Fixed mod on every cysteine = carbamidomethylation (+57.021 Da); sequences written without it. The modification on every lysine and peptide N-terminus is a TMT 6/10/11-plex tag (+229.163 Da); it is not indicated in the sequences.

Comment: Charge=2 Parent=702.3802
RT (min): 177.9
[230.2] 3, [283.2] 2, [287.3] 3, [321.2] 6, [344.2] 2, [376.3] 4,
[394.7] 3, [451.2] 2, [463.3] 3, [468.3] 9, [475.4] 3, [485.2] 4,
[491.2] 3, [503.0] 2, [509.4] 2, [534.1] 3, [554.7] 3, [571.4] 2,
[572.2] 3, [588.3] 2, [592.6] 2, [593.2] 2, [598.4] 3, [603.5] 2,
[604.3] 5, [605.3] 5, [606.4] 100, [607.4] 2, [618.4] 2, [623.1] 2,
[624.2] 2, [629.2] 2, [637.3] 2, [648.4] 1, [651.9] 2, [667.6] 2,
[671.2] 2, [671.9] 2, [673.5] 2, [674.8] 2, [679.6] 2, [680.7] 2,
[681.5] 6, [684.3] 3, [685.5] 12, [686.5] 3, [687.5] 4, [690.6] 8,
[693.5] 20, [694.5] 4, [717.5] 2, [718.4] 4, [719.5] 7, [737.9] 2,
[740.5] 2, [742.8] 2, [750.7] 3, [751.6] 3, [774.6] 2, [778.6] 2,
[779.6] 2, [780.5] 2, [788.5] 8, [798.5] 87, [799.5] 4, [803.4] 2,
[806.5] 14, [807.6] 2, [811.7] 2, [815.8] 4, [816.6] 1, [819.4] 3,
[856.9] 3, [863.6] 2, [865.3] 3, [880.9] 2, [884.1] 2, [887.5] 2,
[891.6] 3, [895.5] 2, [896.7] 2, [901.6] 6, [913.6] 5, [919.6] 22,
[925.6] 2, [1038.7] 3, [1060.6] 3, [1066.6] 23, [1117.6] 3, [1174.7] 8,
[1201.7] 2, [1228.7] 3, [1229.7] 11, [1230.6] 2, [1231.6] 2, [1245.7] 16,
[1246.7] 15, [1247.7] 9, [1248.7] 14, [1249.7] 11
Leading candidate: GGFDISLFYR
Probability: 99%
Chemical formula: C64[13C]4H99N14[15N]O17
Calculated mass: 1402.7448 Da
Matched intensity: 62%
Backbone bonds with an ion: 9 of 9
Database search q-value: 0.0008
Species: Homo sapiens
Measured neutral mass: 1402.746 Da
Order not fixed by the main ion series: none
Explained peaks: 287.3 [b1], 321.2 [y2-NH3], 463.3 [a3], 468.3 [y3-NH3], 485.2 [y3], 491.2 [b3], 588.3 [b4-H2O], 598.4 [y4], 606.4 [b4], 607.4 [b4 13C], 685.5 [y5], 686.5 [y5 13C], 693.5 [prec-H2O(2+)], 719.5 [b5], 780.5 [y6-H2O], 788.5 [b6-H2O], 798.5 [y6], 799.5 [y6 13C], 806.5 [b6], 807.6 [b6 13C], 891.6 [a7], 901.6 [b7-H2O], 913.6 [y7], 919.6 [b7], 1038.7 [a8], 1060.6 [y8], 1066.6 [b8], 1117.6 [y9], 1201.7 [a9], 1229.7 [b9], 1230.6 [b9 13C]

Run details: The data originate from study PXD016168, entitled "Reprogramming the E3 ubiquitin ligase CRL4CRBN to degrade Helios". Derived from Homo sapiens. The sample: run type: fraction series; strain: Jurkat; material: cells; health: T-cell acute lymphoblastic leukemia cell line; time: 4 hours; tmt channels: vehicle (DMSO) x3, ALV1 1 µM, ALV2 1 µM; fraction: 24. Enzyme used for proteolysis: trypsin. Acquisition details: instrument Orbitrap Fusion Lumos, fragmentation CID. Fragment tolerance: 0.5 m/z.